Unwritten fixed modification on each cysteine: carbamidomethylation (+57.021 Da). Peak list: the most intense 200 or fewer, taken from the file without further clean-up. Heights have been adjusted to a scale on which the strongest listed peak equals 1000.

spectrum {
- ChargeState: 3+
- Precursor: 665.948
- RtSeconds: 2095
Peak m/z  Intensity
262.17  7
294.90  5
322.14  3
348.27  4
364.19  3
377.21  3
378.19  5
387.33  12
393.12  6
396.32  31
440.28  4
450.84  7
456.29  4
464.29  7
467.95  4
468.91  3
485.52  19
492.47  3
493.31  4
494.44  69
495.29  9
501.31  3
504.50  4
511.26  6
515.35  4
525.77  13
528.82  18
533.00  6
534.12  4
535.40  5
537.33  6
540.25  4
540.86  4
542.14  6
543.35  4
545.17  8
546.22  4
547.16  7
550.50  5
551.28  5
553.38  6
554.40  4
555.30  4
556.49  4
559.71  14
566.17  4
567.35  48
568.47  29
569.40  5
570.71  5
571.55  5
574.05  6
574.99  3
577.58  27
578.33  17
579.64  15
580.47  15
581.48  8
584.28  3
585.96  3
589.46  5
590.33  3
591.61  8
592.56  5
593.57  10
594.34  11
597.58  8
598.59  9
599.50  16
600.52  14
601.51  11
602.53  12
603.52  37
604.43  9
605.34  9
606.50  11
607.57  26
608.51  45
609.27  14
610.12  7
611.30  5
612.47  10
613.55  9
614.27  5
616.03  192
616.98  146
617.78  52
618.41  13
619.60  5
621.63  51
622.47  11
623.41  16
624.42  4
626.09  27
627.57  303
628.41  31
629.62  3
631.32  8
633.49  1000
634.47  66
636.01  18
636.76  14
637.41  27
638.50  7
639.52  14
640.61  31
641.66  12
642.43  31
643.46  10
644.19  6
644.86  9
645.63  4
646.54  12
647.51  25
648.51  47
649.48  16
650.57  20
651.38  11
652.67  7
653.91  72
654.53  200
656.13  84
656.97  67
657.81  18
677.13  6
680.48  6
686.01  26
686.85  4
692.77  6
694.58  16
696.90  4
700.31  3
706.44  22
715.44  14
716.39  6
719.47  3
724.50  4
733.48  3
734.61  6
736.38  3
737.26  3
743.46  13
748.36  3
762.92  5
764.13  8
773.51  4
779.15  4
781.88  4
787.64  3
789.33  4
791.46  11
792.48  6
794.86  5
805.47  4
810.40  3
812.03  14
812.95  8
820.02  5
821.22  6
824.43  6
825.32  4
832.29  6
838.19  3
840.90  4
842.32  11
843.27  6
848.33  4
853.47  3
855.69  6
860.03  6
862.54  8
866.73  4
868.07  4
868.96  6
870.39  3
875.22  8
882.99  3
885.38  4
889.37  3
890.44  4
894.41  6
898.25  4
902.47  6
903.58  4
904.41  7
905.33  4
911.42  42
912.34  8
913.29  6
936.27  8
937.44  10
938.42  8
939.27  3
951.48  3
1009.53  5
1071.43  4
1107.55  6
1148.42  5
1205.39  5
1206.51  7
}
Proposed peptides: {"STANHDSES(+79.97)PVHSPSAHR": "high, 98%"}
PTMs: phosphorylation on S9
From protein: Lysosomal-trafficking regulator (Lyst, P97412)
Position in protein: 2552-2569
Taxon: Mus musculus
Precursor neutral mass: 1994.822 Da
Residues whose order the peaks leave open: S1-D6, P10-V11, P14-R18
Peak identities: 396.32 = y7²⁺ | 494.44 = y9²⁺ | 567.35 = y5 | 577.58 = y10²⁺ | 626.09 = b6 | 633.49 = parent-H3PO4³⁺ | 642.43 = y11²⁺ | 654.53 = y6 | 686.01 = y12²⁺ | 706.44 = b13-H2O²⁺

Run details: Sample: Mus musculus. Cleavage enzyme: trypsin. Acquired on LTQ Orbitrap Elite with CID. Fragment tolerance: 0.5 m/z.